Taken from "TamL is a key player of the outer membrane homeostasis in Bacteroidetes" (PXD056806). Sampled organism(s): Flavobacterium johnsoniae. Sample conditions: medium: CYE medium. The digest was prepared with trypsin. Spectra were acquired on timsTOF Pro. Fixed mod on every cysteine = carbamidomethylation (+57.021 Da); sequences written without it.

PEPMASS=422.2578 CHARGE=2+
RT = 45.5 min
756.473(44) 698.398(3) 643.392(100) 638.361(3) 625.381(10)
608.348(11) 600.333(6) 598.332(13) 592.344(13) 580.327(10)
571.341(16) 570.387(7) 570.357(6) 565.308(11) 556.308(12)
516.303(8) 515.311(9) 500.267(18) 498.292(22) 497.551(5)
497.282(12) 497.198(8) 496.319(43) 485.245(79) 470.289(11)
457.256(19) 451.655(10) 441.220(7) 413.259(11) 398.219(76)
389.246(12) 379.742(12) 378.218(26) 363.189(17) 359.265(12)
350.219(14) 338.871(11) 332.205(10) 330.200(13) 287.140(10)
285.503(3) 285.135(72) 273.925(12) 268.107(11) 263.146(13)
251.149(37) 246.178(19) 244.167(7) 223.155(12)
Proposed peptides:
#1 SLFHLVK | 0.98
Modifications: none | Chemical formula: C41H66N10O9 | Monoisotopic mass: 842.5014 Da | Precursor error: -0.4 ppm | Bond coverage: 5 of 6
Identified fragments: 246.18: y2, 359.27: y3, 496.32: y4, 643.39: y5, 756.47: y6, 485.25: b4, 598.33: b5, 580.33: b5-H2O, 457.26: a4, 413.26: precursor-H2O++, 350.22: internal HLV, 398.22: internal LFH, 497.28: internal FHLV